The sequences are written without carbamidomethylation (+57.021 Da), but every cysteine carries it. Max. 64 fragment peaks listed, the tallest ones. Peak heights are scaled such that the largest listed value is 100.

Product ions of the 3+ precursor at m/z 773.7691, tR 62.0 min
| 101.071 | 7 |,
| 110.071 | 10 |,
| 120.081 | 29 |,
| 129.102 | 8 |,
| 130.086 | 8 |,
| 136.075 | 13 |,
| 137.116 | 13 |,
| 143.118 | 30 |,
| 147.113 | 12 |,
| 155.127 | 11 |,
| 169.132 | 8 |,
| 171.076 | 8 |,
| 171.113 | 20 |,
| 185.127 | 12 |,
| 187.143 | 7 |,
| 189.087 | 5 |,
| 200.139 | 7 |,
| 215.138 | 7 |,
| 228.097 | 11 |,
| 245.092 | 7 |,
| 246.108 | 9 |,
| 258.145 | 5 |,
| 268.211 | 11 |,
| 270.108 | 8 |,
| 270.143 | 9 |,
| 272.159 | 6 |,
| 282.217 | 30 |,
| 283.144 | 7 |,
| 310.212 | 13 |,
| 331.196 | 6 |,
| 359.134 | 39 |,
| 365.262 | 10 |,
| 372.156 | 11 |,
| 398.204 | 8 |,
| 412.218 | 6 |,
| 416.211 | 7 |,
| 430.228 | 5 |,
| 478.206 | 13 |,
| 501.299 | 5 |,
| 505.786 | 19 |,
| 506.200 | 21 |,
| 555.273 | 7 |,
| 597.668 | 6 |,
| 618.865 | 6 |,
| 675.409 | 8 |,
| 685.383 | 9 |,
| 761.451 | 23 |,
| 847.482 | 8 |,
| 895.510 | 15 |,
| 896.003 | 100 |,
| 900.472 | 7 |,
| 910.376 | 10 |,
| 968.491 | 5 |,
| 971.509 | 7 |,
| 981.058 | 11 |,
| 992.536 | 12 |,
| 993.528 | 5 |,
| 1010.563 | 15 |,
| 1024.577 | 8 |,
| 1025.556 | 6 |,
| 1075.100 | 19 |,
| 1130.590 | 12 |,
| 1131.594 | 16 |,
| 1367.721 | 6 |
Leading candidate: AVTSGLPGDTALLLPPSPR(+10)PSPR(+10) [confident]
PTMs: a heavy SILAC label on R19 and a heavy SILAC label on R23
Molecular formula: C90[13C]12H171N21[15N]8O31
Intensity explained: 48%
Backbone bonds with an ion: 11 of 22
Organism: Homo sapiens
Neutral mass: 2318.285 Da
Fragment assignments:
| 101.071 | 7 | = unknown,
| 110.071 | 10 | = unknown,
| 120.081 | 29 | = unknown,
| 129.102 | 8 | = unknown,
| 130.086 | 8 | = unknown,
| 136.075 | 13 | = unknown,
| 137.116 | 13 | = unknown,
| 143.118 | 30 | = a2,
| 147.113 | 12 | = unknown,
| 155.127 | 11 | = unknown,
| 169.132 | 8 | = unknown,
| 171.076 | 8 | = int. TS-H2O,
| 171.113 | 20 | = b2,
| 185.127 | 12 | = y1,
| 187.143 | 7 | = unknown,
| 189.087 | 5 | = int. TS,
| 200.139 | 7 | = unknown,
| 215.138 | 7 | = unknown,
| 228.097 | 11 | = int. TSG-H2O,
| 245.092 | 7 | = unknown,
| 246.108 | 9 | = int. TSG,
| 258.145 | 5 | = int. SGL,
| 268.211 | 11 | = unknown,
| 270.108 | 8 | = int. PGD,
| 270.143 | 9 | = unknown,
| 272.159 | 6 | = b3,
| 282.217 | 30 | = unknown,
| 283.144 | 7 | = unknown,
| 310.212 | 13 | = unknown,
| 331.196 | 6 | = unknown,
| 359.134 | 39 | = unknown,
| 365.262 | 10 | = unknown,
| 372.156 | 11 | = unknown,
| 398.204 | 8 | = b5-H2O,
| 412.218 | 6 | = unknown,
| 416.211 | 7 | = b5,
| 430.228 | 5 | = unknown,
| 478.206 | 13 | = unknown,
| 501.299 | 5 | = unknown,
| 505.786 | 19 | = y9++,
| 506.200 | 21 | = unknown,
| 555.273 | 7 | = int. PGDTAL,
| 597.668 | 6 | = unknown,
| 618.865 | 6 | = y11++,
| 675.409 | 8 | = y12++,
| 685.383 | 9 | = unknown,
| 761.451 | 23 | = y14++,
| 847.482 | 8 | = y16++,
| 895.510 | 15 | = y8-H2O,
| 896.003 | 100 | = y17++,
| 900.472 | 7 | = unknown,
| 910.376 | 10 | = unknown,
| 968.491 | 5 | = unknown,
| 971.509 | 7 | = unknown,
| 981.058 | 11 | = y19++,
| 992.536 | 12 | = y9-H2O,
| 993.528 | 5 | = y9-NH3,
| 1010.563 | 15 | = y9,
| 1024.577 | 8 | = y20++,
| 1025.556 | 6 | = unknown,
| 1075.100 | 19 | = y21++,
| 1130.590 | 12 | = unknown,
| 1131.594 | 16 | = unknown,
| 1367.721 | 6 | = unknown

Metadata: The sample was obtained from Homo sapiens. Recorded for this sample: strain: HEK293T; material: nuclear extract pull-down; extract: mononucleosome pull-down, in-gel digest; bait: H2AK119ub1 mononucleosome and unmodified H2A mononucleosome mixed. Protein digestion was performed with trypsin. The instrument was Q Exactive, and the fragmentation method was HCD.